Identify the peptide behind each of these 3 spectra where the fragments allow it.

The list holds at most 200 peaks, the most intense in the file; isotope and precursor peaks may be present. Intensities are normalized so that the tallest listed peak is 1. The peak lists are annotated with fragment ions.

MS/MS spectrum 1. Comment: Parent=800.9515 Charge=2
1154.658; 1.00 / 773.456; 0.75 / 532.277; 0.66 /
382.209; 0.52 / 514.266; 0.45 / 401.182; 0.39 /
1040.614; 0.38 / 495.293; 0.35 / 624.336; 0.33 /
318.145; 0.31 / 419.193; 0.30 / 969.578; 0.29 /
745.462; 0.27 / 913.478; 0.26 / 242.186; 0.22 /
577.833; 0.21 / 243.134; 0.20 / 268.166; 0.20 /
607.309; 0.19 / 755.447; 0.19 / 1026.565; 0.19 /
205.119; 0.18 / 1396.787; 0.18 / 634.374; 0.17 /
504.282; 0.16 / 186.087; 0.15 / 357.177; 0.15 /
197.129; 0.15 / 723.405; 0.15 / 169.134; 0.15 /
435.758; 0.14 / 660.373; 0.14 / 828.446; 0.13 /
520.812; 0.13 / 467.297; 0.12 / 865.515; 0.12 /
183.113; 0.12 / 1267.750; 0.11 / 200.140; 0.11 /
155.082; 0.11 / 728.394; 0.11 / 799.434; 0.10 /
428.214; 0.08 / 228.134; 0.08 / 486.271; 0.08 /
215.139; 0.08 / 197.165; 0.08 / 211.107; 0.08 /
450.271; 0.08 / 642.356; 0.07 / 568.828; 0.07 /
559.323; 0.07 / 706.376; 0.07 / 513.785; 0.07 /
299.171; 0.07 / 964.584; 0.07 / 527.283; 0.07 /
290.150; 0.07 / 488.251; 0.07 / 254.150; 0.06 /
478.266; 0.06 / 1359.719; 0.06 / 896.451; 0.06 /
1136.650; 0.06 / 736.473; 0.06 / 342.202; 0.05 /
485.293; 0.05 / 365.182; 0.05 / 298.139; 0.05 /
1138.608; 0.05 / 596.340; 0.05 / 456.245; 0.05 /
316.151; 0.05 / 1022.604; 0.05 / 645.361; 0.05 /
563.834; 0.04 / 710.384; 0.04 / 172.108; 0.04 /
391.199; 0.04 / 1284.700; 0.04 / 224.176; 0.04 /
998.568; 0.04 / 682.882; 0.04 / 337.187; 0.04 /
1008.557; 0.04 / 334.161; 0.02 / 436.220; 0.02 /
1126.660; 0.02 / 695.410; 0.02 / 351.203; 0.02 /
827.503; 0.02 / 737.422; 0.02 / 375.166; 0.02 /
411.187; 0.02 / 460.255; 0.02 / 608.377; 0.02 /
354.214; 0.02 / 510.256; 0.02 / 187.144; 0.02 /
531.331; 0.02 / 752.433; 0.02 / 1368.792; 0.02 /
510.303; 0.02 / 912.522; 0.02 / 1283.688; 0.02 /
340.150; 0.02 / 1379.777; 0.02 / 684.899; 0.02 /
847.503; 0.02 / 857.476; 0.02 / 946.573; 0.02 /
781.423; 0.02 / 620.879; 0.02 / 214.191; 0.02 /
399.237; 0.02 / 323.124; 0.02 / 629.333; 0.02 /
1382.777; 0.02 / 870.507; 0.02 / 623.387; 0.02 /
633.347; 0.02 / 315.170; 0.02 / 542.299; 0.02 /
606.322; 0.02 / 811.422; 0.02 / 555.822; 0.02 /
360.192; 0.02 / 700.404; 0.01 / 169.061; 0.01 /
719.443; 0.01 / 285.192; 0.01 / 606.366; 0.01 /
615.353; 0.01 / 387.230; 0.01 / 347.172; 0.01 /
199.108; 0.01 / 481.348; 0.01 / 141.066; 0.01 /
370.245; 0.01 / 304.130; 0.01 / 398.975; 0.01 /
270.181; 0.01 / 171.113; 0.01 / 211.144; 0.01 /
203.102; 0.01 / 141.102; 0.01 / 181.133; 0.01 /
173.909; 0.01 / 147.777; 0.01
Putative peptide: unidentified

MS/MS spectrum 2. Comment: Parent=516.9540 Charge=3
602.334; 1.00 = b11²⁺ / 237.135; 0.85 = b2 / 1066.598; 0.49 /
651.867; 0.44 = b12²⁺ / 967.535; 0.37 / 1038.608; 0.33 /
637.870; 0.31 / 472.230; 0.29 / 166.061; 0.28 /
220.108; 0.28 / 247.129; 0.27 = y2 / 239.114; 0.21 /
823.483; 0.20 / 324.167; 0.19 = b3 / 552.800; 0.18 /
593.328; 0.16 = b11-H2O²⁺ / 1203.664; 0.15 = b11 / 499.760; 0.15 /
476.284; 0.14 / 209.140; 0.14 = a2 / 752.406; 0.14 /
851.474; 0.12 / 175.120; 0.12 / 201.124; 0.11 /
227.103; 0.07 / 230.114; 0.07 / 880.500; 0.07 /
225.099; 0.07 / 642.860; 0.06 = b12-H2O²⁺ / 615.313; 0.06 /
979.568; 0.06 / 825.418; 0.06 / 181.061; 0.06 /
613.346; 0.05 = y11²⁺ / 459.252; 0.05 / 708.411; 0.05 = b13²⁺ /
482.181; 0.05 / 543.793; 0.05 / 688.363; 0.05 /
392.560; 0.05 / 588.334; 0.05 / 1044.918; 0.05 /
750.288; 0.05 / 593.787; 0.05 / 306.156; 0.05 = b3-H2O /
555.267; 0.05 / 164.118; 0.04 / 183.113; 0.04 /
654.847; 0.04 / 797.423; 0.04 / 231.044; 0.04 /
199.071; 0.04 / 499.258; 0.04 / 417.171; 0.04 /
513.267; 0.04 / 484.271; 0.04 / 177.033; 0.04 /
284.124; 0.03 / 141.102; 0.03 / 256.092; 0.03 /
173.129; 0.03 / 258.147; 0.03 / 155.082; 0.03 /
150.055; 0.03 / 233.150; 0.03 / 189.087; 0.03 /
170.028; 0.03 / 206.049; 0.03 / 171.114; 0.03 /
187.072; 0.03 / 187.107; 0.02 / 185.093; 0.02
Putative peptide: VHSKPAREQLGVLD
ID confidence: strong
Mass error: -1.2 ppm
Bonds covered: 5 of 13
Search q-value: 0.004
Protein match: Cytochrome c oxidase subunit 8A, mitochondrial (Cox8a, Q64445)

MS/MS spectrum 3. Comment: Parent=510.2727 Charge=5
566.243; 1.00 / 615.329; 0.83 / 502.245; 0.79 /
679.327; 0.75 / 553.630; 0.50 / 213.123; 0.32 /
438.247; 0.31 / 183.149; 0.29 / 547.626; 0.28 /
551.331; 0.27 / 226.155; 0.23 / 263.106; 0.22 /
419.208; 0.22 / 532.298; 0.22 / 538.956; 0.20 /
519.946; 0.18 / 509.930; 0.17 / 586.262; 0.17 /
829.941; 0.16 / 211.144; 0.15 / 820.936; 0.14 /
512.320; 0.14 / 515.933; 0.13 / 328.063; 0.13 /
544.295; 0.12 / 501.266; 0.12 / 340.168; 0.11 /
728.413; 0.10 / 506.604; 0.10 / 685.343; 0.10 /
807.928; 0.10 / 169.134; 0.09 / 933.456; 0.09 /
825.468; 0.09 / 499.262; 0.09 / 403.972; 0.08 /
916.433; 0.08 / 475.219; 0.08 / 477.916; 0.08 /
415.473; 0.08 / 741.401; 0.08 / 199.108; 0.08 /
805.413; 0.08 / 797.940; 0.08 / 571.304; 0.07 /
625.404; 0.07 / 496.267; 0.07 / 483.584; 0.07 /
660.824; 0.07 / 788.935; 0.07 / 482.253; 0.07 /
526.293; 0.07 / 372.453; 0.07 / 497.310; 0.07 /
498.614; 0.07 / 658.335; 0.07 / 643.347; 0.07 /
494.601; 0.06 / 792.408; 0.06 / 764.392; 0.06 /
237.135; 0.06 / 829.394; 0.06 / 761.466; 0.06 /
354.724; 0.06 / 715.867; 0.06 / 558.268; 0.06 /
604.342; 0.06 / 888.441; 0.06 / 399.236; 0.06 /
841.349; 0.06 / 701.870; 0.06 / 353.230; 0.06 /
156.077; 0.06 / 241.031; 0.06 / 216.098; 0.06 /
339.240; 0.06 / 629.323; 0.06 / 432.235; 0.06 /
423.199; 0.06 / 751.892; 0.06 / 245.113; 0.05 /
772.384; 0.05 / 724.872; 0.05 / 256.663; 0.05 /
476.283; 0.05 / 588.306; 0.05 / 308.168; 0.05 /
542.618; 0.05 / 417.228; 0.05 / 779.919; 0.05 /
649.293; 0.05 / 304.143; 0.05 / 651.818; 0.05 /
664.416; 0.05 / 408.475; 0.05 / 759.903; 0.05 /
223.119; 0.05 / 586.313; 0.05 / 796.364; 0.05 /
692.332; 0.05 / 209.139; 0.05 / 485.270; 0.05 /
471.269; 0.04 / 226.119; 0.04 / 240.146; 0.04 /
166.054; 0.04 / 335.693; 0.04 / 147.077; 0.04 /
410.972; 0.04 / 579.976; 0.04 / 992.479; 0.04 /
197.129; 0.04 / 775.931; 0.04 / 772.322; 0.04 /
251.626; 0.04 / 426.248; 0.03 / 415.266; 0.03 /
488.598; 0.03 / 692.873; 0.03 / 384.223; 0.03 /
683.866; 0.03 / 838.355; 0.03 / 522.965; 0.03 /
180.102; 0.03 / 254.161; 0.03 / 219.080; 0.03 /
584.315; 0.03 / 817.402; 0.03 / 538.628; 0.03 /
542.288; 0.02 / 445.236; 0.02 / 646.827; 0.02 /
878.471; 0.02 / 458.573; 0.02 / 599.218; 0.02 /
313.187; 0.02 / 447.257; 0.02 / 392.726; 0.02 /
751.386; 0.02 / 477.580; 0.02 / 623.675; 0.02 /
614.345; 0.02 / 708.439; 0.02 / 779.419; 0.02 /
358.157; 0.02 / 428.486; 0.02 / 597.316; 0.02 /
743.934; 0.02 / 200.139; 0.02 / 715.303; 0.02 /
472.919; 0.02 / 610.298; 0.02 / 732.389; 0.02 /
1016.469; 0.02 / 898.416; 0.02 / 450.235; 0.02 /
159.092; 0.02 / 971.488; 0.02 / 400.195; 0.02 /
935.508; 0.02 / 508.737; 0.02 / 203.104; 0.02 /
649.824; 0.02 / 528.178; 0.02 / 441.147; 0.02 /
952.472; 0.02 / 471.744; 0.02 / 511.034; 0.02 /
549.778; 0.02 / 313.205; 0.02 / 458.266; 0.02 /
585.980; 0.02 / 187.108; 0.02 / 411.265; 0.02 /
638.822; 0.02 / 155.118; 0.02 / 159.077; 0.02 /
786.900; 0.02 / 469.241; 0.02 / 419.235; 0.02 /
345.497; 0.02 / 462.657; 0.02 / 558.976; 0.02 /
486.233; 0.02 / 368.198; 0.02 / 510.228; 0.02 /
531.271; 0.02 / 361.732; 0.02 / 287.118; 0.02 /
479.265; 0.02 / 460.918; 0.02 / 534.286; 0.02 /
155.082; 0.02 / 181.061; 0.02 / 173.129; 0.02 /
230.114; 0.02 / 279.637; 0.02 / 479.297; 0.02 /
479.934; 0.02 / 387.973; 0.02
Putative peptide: no reliable match

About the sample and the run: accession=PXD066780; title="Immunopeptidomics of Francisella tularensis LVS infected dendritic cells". Peptides analyzed as is, no protease digest. Spectra were acquired on Q Exactive.